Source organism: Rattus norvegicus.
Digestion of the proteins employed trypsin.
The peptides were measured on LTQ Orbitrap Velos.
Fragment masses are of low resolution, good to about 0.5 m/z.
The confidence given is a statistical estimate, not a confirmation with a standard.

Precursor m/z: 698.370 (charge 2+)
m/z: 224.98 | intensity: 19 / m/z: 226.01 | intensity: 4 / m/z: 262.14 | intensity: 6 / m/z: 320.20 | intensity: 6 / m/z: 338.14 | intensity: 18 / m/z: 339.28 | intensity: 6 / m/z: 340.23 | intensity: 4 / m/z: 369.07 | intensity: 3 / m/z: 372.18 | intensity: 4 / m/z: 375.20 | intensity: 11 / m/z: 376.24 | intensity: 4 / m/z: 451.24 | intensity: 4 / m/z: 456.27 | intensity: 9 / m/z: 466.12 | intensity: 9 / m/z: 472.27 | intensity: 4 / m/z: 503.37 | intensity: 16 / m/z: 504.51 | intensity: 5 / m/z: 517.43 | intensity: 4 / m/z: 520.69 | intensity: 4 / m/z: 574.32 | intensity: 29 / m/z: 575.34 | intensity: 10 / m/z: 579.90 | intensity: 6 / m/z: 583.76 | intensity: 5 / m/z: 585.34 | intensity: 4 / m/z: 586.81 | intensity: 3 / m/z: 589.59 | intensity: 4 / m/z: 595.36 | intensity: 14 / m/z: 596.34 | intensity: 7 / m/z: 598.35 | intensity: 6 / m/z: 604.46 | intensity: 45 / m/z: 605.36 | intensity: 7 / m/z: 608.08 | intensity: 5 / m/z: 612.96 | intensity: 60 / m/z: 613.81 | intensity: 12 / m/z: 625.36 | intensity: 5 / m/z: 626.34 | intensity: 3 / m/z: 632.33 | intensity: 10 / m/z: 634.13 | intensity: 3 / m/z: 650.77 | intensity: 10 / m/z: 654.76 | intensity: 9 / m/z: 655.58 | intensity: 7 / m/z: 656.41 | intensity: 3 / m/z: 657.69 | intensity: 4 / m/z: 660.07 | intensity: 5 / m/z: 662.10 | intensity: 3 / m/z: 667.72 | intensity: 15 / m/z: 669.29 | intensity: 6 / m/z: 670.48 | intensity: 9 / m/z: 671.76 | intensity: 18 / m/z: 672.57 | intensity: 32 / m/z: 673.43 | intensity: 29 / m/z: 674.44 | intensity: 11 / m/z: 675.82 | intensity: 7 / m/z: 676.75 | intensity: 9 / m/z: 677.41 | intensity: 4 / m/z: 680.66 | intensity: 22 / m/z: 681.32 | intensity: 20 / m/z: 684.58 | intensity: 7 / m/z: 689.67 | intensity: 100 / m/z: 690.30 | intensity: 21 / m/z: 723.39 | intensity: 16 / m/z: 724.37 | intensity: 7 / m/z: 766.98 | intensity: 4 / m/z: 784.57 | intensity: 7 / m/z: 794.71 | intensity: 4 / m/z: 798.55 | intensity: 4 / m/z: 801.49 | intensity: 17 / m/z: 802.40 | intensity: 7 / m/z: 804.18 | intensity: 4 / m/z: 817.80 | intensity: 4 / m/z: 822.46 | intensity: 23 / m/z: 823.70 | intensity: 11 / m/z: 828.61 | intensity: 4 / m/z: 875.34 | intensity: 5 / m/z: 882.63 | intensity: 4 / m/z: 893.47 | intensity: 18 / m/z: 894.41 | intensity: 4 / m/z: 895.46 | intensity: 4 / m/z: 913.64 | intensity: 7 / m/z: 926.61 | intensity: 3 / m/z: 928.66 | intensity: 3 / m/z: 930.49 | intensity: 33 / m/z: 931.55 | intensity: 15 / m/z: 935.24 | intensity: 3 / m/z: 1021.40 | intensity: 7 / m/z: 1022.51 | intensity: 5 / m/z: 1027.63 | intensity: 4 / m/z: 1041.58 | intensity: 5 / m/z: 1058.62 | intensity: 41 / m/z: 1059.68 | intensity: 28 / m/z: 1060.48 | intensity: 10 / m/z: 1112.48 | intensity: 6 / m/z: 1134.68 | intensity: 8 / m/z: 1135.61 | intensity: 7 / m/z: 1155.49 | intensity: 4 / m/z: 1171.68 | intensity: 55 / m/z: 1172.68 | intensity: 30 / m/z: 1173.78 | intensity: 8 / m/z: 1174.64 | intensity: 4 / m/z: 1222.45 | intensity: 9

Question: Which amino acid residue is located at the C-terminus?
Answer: Arginine (R)

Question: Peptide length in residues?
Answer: Number of residues: 12.

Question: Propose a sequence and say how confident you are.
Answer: SHLQEQVAQLSR 0.99

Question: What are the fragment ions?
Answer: 224.98 = b2, 262.14 = y2, 320.20 = b3-H2O, 338.14 = b3, 375.20 = y3, 376.24 = y3 13C, 466.12 = y8(2+) or b4, 503.37 = y4, 504.51 = y4 13C, 574.32 = y5, 575.34 = y5 13C, 595.36 = b5, 596.34 = b5 13C, 673.43 = y6, 674.44 = y6 13C, 689.67 = parent-H2O(2+), 723.39 = b6, 724.37 = b6 13C, 801.49 = y7, 802.40 = y7 13C, 822.46 = b7, 893.47 = b8, 894.41 = b8 13C, 930.49 = y8, 931.55 = y8 13C, 1041.58 = y9-NH3, 1058.62 = y9, 1059.68 = y9 13C, 1134.68 = b10, 1135.61 = b10 13C, 1171.68 = y10, 1172.68 = y10 13C

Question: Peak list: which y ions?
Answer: y2, y3, y4, y5, y6, y7, y8, y9 and y10.